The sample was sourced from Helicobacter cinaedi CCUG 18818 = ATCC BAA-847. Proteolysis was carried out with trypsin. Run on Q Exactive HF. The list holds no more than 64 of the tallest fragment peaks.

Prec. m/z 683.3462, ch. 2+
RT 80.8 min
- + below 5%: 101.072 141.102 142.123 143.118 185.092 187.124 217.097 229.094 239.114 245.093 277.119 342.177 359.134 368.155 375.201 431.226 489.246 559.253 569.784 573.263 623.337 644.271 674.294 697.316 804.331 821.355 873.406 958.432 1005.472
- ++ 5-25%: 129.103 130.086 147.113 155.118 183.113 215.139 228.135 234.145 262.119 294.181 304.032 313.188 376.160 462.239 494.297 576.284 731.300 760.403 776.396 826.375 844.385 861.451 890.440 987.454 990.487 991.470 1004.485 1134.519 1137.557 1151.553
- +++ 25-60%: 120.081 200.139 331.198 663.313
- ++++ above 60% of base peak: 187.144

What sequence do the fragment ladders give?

The precursor m/z of 683.3462 at charge 2+ translates to a neutral mass of 1364.678 Da.

y ions in order from the C-terminus, measured from water plus a proton (19.018):
y1 147.113: +128.095 = K
y2 234.145: +87.032 = S
y3 331.198: +97.053 = P
y4 462.239: +131.041 = M
y5 576.284: +114.045 = N
y6 663.313: +87.029 = S
y7 776.396: +113.083 = L/I
y8 890.440: +114.044 = N
y9 1004.485: +114.045 = N
y10 1151.553: +147.068 = F
MH+ minus the last y ion: 214.13 = a gap (could be L/I + T, in either order)

Together the steps give [gap 214.13]FNNLSNMPSK, with each open stretch written as its mass. L is written for L/I.

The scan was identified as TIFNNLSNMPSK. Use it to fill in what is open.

Gap 214.13 -> TI (214.132)
Total: 1364.676 Da calculated, 1364.678 Da from the precursor.

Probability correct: 99%
Fragment matches: 120.081 -> imm(F); 129.103 -> y1-H2O+; 130.086 -> y1-NH3+; 147.113 -> y1+; 185.092 -> internal PS; 187.144 -> a2+; 200.139 -> internal NL-CO; 215.139 -> b2+; 228.135 -> internal NL; 229.094 -> internal NN; 234.145 -> y2+; 262.119 -> internal FN; 313.188 -> y3-H2O+; 331.198 -> y3+; 342.177 -> internal NNL; 375.201 -> internal IFN; 376.160 -> internal FNN; 462.239 -> y4+; 489.246 -> internal IFNN; 559.253 -> y5-NH3+; 573.263 -> b5-NH3+; 576.284 -> y5+; 663.313 -> y6+; 776.396 -> y7+; 890.440 -> y8+; 987.454 -> y9-NH3+; 1004.485 -> y9+; 1134.519 -> y10-NH3+; 1151.553 -> y10+